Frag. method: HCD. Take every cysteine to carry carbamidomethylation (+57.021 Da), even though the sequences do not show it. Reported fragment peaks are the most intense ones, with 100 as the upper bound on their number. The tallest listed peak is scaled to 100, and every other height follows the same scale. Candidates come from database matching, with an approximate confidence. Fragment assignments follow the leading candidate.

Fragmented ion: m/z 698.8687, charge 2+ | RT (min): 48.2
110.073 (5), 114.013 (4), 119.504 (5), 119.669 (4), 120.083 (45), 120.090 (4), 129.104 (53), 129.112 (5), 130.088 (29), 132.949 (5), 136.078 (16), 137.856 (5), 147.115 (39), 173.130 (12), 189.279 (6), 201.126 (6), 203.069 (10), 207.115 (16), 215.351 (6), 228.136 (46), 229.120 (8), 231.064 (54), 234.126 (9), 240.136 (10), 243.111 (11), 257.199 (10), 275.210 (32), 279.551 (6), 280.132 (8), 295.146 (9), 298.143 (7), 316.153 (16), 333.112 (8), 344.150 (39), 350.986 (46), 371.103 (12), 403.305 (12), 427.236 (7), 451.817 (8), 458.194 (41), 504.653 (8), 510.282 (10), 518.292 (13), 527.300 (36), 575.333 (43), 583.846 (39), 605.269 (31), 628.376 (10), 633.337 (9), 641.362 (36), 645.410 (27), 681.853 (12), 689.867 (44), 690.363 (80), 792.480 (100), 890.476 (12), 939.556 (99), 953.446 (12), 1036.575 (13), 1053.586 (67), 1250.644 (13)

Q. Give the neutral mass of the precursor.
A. 1395.723 Da, where the mass equals 2 times (m/z − 1.00728).

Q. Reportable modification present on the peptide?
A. No.

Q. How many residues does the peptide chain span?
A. The peptide is 11 residues long.

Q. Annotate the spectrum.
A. 120.083 immonium F; 129.104 y1-H2O; 130.088 y1-NH3; 147.115 y1; 201.126 internal DL-CO; 203.069 a2; 228.136 internal LN; 229.120 internal DL; 231.064 b2; 243.111 internal NQ; 257.199 y2-H2O; 275.210 y2; 295.146 internal FF; 316.153 a3; 344.150 b3; 403.305 y3; 458.194 b4; 527.300 y8^2+; 575.333 y9-NH3^2+; 583.846 y9^2+; 605.269 b5; 628.376 y5-NH3; 641.362 y10^2+; 645.410 y5; 689.867 p-H2O^2+; 690.363 p-NH3^2+; 792.480 y6; 939.556 y7; 1036.575 y8-NH3; 1053.586 y8; 1250.644 b10

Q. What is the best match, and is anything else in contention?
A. DDLNFFNQKKK (prob. 0.99)

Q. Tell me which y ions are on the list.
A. y1, y2, y3, y5, y6, y7, y8, y9 and y10.

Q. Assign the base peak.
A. Peak at m/z 792.480, assigned y6: the last 6 residues (FNQKKK), charge 1+.